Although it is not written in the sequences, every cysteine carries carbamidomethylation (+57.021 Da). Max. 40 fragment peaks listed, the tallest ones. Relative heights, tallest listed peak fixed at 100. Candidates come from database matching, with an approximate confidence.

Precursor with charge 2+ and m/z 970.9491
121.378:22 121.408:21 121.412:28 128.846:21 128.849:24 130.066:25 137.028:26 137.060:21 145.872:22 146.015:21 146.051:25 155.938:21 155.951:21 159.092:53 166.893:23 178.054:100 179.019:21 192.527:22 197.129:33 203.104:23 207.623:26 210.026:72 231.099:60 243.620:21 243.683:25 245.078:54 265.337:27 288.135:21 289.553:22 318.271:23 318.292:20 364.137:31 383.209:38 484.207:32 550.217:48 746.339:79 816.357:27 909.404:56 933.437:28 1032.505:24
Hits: {"ESDLGFQGVVYPVWTED": 0.90}
Molecular formula: C89H125N19O30; Calculated monoisotopic mass: 1939.8840 Da; Backbone bonds with an ion: 5 of 16; Taxon: Kuenenia stuttgartiensis; Cleavage: one end was not made by the enzyme
Peaks accounted for: y3 at 364.137 | y4 at 550.217 | y6 at 746.339 | y7 at 909.404 | b9 at 933.437 | b10 at 1032.505 | y2-H2O at 245.078 | b5-H2O at 484.207 | b8-H2O at 816.357 | internal-PVW at 383.209 | imm W at 159.092

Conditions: The biological material was derived from Candidatus Kuenenia stuttgartensis. Protease for the digest: trypsin. Instrument and fragmentation method: Orbitrap Fusion, HCD.